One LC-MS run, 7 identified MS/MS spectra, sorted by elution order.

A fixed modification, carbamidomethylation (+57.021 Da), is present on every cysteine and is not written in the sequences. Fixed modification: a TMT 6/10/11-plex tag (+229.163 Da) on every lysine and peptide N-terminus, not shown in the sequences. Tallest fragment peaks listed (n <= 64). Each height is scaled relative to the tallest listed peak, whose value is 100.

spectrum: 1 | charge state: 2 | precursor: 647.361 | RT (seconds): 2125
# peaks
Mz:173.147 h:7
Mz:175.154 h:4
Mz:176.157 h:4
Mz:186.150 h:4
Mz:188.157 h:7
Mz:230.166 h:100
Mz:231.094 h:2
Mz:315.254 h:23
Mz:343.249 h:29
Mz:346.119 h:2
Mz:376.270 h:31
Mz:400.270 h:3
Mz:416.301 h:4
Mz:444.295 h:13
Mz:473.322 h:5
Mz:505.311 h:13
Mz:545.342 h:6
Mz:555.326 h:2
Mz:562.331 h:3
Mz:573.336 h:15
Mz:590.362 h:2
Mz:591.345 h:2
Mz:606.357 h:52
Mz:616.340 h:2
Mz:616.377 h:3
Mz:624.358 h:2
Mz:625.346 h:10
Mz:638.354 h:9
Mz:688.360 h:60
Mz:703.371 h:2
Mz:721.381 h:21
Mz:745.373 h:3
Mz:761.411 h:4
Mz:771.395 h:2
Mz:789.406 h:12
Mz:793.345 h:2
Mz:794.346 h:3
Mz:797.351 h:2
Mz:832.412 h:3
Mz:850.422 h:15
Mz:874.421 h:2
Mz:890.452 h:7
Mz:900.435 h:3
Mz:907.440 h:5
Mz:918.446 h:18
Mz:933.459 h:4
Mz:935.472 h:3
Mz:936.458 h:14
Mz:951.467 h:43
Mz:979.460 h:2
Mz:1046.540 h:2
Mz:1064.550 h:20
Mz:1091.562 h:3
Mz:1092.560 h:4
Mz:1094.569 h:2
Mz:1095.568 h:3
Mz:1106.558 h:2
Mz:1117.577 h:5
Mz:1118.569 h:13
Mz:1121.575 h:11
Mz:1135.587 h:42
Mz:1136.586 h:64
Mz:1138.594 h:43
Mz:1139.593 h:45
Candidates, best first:
- LTEDTEK [very high]
Monoisotopic mass: 1292.7229 Da
Share of listed intensity explained: 59%
Bond coverage: 6 of 6
What each peak is: whole tag at 230.166; int TE at 231.094; a1 at 315.254; b1 at 343.249; int TED at 346.119; y1 at 376.270; a2 at 416.301; b2 at 444.295; y2 at 505.311; a3 at 545.342; b3-18 at 555.326; b3 at 573.336; y3 at 606.357; precursor-18^2 at 638.354; b4 at 688.360; y4-18 at 703.371; y4 at 721.381; a5 at 761.411; b5-18 at 771.395; b5 at 789.406; y5-18 at 832.412; y5 at 850.422; a6 at 890.452; b6-18 at 900.435; b6 at 918.446; y6-18 at 933.459; y6 at 951.467

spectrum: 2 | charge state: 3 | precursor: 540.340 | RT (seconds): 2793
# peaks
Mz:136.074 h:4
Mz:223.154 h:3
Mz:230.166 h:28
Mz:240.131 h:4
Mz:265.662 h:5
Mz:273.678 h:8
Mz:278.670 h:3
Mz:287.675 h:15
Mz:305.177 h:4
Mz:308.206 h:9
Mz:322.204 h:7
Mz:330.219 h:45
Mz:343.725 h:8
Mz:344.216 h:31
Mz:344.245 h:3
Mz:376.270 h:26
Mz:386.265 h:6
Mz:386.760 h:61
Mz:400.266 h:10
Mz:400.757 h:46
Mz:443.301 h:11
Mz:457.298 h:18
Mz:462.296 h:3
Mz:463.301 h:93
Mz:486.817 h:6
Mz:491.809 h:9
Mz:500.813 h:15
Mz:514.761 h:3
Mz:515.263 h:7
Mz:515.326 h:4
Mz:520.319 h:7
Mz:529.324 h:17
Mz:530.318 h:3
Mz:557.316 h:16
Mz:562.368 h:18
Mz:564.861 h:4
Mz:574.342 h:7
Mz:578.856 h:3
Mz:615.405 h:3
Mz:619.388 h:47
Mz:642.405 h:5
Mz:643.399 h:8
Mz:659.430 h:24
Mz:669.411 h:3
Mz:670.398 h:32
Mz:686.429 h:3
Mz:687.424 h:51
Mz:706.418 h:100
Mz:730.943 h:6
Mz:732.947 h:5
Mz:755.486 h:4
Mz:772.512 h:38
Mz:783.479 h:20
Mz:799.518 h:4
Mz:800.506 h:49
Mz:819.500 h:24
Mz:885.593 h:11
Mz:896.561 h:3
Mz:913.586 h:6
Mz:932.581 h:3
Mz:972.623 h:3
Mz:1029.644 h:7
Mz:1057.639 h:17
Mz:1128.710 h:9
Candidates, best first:
- RSTLIISGVSK [very high]
Monoisotopic mass: 1618.0183 Da
Share of listed intensity explained: 76%
Bond coverage: 9 of 10
What each peak is: whole tag at 230.166; b3-18^2 at 278.670; b3^2 at 287.675; b4^2 at 344.216; y1 at 376.270; b1 at 386.265; b5^2 at 400.757; b6^2 at 457.298; y2 at 463.301; b7-18^2 at 491.809; b7^2 at 500.813; b8-18^2 at 520.319; b8^2 at 529.324; b3-17 at 557.316; y3 at 562.368; b3 at 574.342; b9^2 at 578.856; y4 at 619.388; a4 at 659.430; b4-18 at 669.411; b4-17 at 670.398; b4 at 687.424; y5 at 706.418; a5 at 772.512; b5-17 at 783.479; b5 at 800.506; y6 at 819.500; a6 at 885.593; b6-17 at 896.561; b6 at 913.586; y7 at 932.581; a8 at 1029.644; b8 at 1057.639; y9-18 at 1128.710

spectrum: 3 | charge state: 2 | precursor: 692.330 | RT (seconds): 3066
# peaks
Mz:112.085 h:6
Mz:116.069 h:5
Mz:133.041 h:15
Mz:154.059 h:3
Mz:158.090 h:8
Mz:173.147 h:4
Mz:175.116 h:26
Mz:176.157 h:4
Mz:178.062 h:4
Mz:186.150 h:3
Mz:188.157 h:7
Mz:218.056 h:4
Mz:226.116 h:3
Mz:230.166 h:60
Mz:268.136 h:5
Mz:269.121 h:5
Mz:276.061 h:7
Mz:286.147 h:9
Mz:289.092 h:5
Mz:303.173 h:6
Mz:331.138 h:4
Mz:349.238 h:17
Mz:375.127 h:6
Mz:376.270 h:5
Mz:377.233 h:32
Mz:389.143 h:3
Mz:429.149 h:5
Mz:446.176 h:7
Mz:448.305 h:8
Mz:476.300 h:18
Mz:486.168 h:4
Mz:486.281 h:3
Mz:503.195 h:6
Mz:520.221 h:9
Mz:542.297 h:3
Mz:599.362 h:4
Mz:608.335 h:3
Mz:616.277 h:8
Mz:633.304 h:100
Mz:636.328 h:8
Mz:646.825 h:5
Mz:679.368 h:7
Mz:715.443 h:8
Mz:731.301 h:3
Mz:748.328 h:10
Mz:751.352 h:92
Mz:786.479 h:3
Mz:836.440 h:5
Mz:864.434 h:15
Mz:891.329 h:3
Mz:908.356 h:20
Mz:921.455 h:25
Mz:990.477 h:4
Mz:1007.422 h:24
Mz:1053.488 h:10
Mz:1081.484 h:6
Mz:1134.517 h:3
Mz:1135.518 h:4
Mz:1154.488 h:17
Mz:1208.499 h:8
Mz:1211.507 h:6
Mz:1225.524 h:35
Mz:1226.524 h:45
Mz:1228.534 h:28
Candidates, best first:
- FVCDLGCQR [very high]
Monoisotopic mass: 1382.6638 Da
Share of listed intensity explained: 71%
Bond coverage: 8 of 8
What each peak is: R-17 immonium at 112.085; C(cam) immonium at 133.041; y1-17 at 158.090; y1 at 175.116; int GC at 218.056; whole tag at 230.166; int CD at 276.061; y2-17 at 286.147; int CQ at 289.092; y2 at 303.173; int LGC at 331.138; a1 at 349.238; int VCD at 375.127; b1 at 377.233; int CDL at 389.143; y3-17 at 446.176; a2 at 448.305; b2 at 476.300; y4-17 at 503.195; y4 at 520.221; a3 at 608.335; y5-17 at 616.277; y5 at 633.304; b3 at 636.328; y6-17 at 731.301; y6 at 748.328; b4 at 751.352; a5 at 836.440; b5 at 864.434; y7-17 at 891.329; y7 at 908.356; b6 at 921.455; y8 at 1007.422; a7 at 1053.488; b7 at 1081.484

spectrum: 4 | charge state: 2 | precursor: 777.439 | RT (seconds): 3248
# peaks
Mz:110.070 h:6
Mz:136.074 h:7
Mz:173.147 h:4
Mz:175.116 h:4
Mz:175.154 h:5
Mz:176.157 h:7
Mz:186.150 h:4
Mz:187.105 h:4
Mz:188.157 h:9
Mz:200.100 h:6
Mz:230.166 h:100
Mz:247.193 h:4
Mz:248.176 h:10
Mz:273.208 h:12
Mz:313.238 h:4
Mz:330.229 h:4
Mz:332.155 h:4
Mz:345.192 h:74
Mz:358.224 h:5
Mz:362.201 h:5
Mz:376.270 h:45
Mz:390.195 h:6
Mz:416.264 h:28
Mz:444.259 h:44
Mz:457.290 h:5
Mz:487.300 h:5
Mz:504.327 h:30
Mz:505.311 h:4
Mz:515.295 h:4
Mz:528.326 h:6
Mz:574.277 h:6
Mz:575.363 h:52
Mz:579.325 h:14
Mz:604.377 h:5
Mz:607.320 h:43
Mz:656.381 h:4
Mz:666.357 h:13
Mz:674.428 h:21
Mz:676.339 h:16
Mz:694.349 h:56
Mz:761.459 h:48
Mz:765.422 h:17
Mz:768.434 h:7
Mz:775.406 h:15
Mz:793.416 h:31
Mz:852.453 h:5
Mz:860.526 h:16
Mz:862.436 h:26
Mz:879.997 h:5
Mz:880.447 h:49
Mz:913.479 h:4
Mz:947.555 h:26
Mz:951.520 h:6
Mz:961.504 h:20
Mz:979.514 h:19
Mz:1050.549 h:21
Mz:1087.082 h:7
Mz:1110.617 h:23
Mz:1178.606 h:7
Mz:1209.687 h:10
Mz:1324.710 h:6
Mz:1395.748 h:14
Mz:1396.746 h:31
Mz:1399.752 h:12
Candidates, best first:
- DVYSVSVAQK [very high]
Monoisotopic mass: 1552.8867 Da
Share of listed intensity explained: 82%
Bond coverage: 9 of 9
What each peak is: Y immonium at 136.074; int SV at 187.105; int AQ at 200.100; whole tag at 230.166; b1 at 345.192; y1 at 376.270; a2 at 416.264; b2 at 444.259; y2-17 at 487.300; y2 at 504.327; y3 at 575.363; a3 at 579.325; b3 at 607.320; a4 at 666.357; y4 at 674.428; b4-18 at 676.339; b4 at 694.349; y5 at 761.459; a5 at 765.422; precursor-18^2 at 768.434; b5-18 at 775.406; b5 at 793.416; a6 at 852.453; y6 at 860.526; b6-18 at 862.436; b6 at 880.447; y7 at 947.555; a7 at 951.520; b7-18 at 961.504; b7 at 979.514; b8 at 1050.549; y8 at 1110.617; b9 at 1178.606; y9 at 1209.687

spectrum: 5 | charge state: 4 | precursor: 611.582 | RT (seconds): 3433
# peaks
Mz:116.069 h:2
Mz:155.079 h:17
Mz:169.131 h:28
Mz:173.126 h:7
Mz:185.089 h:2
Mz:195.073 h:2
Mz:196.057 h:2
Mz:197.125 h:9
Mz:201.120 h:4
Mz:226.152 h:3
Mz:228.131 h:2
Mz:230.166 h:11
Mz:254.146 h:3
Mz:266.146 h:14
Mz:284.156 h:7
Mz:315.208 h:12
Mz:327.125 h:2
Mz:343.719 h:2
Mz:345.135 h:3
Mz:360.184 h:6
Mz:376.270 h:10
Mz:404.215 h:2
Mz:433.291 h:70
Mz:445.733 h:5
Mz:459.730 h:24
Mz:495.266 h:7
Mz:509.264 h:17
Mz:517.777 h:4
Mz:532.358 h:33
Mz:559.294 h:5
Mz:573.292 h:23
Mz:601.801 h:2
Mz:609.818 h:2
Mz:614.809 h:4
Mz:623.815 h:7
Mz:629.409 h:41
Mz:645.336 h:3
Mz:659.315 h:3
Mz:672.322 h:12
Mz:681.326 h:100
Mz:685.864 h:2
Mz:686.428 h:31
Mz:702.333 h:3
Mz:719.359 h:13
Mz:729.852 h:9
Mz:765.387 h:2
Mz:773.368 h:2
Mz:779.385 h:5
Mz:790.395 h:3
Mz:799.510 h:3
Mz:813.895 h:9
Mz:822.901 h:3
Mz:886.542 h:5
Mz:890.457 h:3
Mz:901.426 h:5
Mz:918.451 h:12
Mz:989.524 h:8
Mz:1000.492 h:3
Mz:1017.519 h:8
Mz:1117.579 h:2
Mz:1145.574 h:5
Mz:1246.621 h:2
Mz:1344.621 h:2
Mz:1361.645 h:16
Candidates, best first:
- RMSDAQVQTDPVSIGPVGK [very high]
Monoisotopic mass: 2442.3306 Da
Share of listed intensity explained: 93%
Bond coverage: 15 of 18
What each peak is: int GP at 155.079; int PV-28 at 169.131; int SI-28 at 173.126; int PV at 197.125; int SI at 201.120; int QV at 228.131; whole tag at 230.166; int GPV at 254.146; int PVS-18 at 266.146; int PVS at 284.156; y4^2 at 315.208; int QTD-18 at 327.125; y5^2 at 343.719; int QTD at 345.135; b4^2 at 360.184; y1 at 376.270; y2 at 433.291; b6^2 at 459.730; b7^2 at 509.264; y3 at 532.358; b8^2 at 573.292; b9-18^2 at 614.809; b9^2 at 623.815; y4 at 629.409; b10-18^2 at 672.322; b10^2 at 681.326; y5 at 686.428; b4-17 at 702.333; b4 at 719.359; b11^2 at 729.852; b5-17 at 773.368; b12^2 at 779.385; b5 at 790.395; y6 at 799.510; b13-18^2 at 813.895; b13^2 at 822.901; y7 at 886.542; a6 at 890.457; b6-17 at 901.426; b6 at 918.451; a7 at 989.524; b7-17 at 1000.492; b7 at 1017.519; a8 at 1117.579; b8 at 1145.574; b9 at 1246.621; b10-17 at 1344.621; b10 at 1361.645

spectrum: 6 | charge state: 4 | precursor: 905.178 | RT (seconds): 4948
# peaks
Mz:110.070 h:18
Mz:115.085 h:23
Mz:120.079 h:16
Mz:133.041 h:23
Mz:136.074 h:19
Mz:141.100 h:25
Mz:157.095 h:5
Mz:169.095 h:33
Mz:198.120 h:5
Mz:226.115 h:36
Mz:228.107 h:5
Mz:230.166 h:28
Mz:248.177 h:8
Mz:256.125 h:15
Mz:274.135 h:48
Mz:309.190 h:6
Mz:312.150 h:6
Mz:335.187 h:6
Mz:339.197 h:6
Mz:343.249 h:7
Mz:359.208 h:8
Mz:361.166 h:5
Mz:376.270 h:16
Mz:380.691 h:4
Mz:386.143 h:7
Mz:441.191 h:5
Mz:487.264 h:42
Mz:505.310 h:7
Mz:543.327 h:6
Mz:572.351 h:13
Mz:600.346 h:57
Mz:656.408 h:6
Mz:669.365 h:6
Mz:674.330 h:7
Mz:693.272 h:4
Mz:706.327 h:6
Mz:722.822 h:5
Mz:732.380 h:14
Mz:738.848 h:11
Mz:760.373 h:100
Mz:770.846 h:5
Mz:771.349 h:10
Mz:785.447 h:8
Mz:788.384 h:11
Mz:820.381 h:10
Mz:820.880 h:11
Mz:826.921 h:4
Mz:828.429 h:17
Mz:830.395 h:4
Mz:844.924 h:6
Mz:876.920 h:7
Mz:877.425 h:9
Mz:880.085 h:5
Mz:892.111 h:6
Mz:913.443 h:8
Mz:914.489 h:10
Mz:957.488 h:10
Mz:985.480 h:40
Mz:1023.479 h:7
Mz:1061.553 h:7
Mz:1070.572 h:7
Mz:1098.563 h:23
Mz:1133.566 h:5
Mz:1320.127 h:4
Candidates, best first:
- EQICPQIPVDEHDM[Oxidation]KVDEVLYEDSPAS [high]
Monoisotopic mass: 3616.7319 Da
Share of listed intensity explained: 67%
Bond coverage: 9 of 26
What each peak is: H immonium at 110.070; C(cam) immonium at 133.041; Y immonium at 136.074; int PA-28 at 141.100; int PA at 169.095; int PQ-28 at 198.120; int PQ at 226.115; whole tag at 230.166; y3-18 at 256.125; y3 at 274.135; int PVD at 312.150; int PQI at 339.197; b1 at 359.208; y4 at 361.166; int CPQ at 386.143; int PVDE at 441.191; b2 at 487.264; a3 at 572.351; b3 at 600.346; int PVDEHD at 693.272; a4 at 732.380; b4 at 760.373; b18^3 at 880.085; a6 at 957.488; b6 at 985.480; a7 at 1070.572; b7 at 1098.563

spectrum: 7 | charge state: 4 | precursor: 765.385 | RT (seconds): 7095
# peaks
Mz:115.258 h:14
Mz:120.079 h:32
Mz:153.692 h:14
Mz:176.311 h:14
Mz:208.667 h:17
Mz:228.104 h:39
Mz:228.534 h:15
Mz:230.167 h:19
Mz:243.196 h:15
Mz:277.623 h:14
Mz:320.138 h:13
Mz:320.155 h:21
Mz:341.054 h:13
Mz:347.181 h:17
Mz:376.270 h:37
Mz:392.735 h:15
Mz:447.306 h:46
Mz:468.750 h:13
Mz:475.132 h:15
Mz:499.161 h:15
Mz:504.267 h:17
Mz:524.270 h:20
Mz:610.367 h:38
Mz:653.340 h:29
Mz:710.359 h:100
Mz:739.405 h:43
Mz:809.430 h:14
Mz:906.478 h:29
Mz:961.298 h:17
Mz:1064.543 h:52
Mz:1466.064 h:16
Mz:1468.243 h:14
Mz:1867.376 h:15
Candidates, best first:
- FFEGPVTGIFSGYVNSM[Oxidation]LQEYAK [high]
Monoisotopic mass: 3057.5563 Da
Share of listed intensity explained: 56%
Bond coverage: 8 of 22
What each peak is: F immonium at 120.079; whole tag at 230.167; int GYV at 320.155; y1 at 376.270; y2 at 447.306; y3 at 610.367; b3 at 653.340; b4 at 710.359; y4 at 739.405; b6 at 906.478; b8 at 1064.543

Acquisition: The sample comes from Mus musculus. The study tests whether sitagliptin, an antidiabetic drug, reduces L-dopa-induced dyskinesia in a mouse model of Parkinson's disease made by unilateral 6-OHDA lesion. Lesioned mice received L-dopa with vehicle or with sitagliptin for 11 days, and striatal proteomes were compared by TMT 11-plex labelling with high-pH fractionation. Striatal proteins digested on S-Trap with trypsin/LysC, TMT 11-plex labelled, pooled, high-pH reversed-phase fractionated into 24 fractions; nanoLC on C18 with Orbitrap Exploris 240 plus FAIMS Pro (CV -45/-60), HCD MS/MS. Experimental condition: run type: fraction series; material: striatum; mixed conditions: vehicle + L-dopa and sitagliptin + L-dopa; fraction: fraction 01. Proteins were subjected to digestion with trypsin. The measurements used Orbitrap Exploris 240 as the mass spectrometer and HCD for fragmentation.